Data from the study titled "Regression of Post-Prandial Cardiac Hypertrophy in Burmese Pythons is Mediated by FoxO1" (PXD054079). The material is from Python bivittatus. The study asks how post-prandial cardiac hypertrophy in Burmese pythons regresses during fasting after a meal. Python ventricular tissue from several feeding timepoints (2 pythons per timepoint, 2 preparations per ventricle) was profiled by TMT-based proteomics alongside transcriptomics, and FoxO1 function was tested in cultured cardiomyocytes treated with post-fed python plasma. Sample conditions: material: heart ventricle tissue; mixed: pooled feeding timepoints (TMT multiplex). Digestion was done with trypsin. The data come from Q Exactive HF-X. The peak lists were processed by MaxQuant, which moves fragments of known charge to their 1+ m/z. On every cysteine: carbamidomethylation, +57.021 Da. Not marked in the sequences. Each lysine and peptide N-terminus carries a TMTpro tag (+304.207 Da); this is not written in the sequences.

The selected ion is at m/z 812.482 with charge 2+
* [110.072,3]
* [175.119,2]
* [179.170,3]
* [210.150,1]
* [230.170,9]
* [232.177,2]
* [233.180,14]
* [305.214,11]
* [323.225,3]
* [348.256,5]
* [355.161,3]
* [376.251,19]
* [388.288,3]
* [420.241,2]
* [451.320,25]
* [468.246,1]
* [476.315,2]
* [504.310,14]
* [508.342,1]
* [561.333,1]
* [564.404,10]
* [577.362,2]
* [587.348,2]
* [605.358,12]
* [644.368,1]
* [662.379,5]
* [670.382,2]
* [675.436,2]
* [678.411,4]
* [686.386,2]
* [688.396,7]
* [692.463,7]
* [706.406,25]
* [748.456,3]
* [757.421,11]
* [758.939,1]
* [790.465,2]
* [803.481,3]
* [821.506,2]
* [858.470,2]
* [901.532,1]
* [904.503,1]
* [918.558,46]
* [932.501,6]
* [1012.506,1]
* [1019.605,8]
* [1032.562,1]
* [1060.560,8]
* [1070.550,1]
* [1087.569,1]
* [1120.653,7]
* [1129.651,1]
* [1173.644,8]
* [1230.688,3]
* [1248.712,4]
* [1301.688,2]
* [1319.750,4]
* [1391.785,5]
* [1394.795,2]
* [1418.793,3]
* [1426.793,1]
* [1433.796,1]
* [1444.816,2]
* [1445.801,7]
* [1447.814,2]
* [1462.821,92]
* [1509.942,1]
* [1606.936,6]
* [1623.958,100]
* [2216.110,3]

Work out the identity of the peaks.
451.320 is y1 | 564.404 is y2 | 692.463 is y3 | 821.506 is y4 | 1248.712 is y8 | 376.251 is b1 | 561.333 is b3 | 932.501 is b6 | 1060.560 is b7 | 1173.644 is b8 | 675.436 is y3-NH3 | 348.256 is a1 | 904.503 is a6 | 1032.562 is a7 | 803.481 is parent-H2O++ | 1623.958 is parent | 305.214 is whole tag

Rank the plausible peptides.
ANALEEQLK
Certainty: almost certain, 99%

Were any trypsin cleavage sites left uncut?
There are none.

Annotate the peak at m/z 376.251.
Peak m/z 376.251 -> b1: the first residue (A), charge 1+.

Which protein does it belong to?
Rab11 family-interacting protein 3 isoform X3 (RAB11FIP3, A0A9F5MUM1), residues 236 to 244.